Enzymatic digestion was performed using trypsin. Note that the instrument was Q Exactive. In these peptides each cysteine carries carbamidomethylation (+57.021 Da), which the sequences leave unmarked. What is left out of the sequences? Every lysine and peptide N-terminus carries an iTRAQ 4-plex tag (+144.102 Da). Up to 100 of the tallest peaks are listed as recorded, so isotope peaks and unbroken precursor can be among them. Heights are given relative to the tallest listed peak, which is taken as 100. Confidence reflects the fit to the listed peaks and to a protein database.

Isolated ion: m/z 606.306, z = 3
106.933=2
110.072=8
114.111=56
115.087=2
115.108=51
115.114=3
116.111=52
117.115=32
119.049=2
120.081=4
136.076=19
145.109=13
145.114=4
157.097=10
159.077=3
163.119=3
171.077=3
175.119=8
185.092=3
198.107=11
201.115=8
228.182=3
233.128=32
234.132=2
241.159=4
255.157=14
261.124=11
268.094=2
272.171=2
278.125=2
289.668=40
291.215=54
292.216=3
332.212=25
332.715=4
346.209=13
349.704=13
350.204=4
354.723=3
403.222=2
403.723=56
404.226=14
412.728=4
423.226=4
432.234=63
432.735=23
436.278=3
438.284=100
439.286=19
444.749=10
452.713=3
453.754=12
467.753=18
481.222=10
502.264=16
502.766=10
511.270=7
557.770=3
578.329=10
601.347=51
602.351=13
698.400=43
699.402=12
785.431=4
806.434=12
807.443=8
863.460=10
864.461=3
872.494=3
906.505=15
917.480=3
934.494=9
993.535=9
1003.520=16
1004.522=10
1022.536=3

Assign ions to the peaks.
291.215: y1 +K
438.284: y2 +F
601.347: y3 +Y
698.400: y4 +P
349.704: y4^2
785.431: y5 +S
255.157: b3^2 +RHA
452.713: b6^2 +S[+79.9663]LD
481.222: b7^2 +G
578.329: b4-H3PO4
289.668: b4-H3PO4^2
346.209: b5-H3PO4^2
806.434: b6-H3PO4
403.723: b6-H3PO4^2
863.460: b7-H3PO4
432.234: b7-H3PO4^2
934.494: b8-H3PO4
467.753: b8-H3PO4^2
511.270: b9-H3PO4^2
157.097: SP-CO internal
159.077: AS internal
185.092: SP internal
233.128: PY-CO internal
261.124: PY internal
110.072: immonium H
120.081: immonium F
136.076: immonium Y
145.109: intact tag
114.111: tag reporter
115.108: tag reporter
115.114: tag reporter
116.111: tag reporter
117.115: tag reporter
234.132: PY-CO internal isotope
292.216: y1 isotope
350.204: y4^2 isotope
404.226: b6-H3PO4^2 isotope
432.735: b7-H3PO4^2 isotope
439.286: y2 isotope
602.351: y3 isotope
699.402: y4 isotope
807.443: b6-H3PO4 isotope
864.461: b7-H3PO4 isotope

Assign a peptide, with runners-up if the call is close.
RHAS[+79.9663]LDGASPYFK [99%]

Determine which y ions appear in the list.
y1, y2, y3, y4 and y5.